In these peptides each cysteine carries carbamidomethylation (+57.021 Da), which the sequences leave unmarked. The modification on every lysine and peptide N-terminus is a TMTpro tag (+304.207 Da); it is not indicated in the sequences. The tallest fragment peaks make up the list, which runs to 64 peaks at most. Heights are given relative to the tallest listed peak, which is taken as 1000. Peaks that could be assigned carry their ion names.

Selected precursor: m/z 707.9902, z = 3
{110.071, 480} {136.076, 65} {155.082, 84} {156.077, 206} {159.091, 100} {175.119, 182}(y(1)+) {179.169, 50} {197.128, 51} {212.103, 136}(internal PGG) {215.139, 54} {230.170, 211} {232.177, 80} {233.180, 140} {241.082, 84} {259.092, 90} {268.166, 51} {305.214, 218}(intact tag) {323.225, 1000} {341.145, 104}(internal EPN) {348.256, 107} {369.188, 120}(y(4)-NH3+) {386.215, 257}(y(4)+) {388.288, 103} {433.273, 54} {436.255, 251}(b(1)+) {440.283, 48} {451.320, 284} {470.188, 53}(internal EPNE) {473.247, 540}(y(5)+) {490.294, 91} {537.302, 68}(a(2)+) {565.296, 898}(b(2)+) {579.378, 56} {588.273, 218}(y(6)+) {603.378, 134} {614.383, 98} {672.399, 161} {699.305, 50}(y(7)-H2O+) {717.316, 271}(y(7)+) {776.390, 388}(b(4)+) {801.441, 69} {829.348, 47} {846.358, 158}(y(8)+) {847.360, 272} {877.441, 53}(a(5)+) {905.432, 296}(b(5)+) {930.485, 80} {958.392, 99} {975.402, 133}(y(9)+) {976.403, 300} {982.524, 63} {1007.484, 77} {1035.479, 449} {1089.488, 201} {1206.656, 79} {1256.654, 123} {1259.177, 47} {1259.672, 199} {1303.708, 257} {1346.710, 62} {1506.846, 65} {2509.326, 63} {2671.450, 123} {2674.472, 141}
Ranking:
  MEPNEELEEEDSPGGR (prob. 99%)
Formula: C80[13C]7H137N21[15N]2O36S | Precursor error: -0.2 ppm | Intensity explained: 40% | Bonds covered: 11 of 15 | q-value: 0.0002 | Species: Rattus norvegicus

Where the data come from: Taxon: Rattus norvegicus. Experimental condition: material: hippocampus; time: aged (70 weeks old at start); tmt mix: ethanol gavage and water gavage rats; fraction: 20. The protease here was trypsin. The instrument used was Q Exactive HF.